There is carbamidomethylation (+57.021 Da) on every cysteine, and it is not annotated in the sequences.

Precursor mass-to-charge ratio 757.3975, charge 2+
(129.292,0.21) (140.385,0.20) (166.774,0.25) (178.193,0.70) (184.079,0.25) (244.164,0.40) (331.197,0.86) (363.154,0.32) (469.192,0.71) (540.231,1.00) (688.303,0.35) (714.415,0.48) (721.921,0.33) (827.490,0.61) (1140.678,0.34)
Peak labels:
244.16 → y2
331.20 → y3
714.42 → y7
827.49 → y8
469.19 → b4
540.23 → b5
ID: (-17.03)-QELDAFLAQALSPK [fairly high, 90%]
Modifications: cyclisation to pyroglutamate on the N-terminus | Chemical formula: C69H108N16O22 | Theoretical neutral mass: 1512.7824 Da | Error: -1.3 ppm | Explained intensity: 58% | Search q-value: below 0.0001 | From protein: Constitutive coactivator of PPAR-gamma-like protein 1 (FAM120A, Q9NZB2) | Location: 734-747 | Order taken from the database: Q1-D4, A8-L11, P13-K14

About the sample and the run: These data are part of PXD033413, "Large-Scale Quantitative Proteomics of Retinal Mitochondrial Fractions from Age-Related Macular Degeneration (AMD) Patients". The biological material was derived from Homo sapiens. Conditions of this sample: material: retinal pigment epithelium, organelle-enriched fraction; clinical group: early AMD (Minnesota Grading System stage 2). The enzyme used for digestion was trypsin. The data come from Orbitrap Fusion Lumos.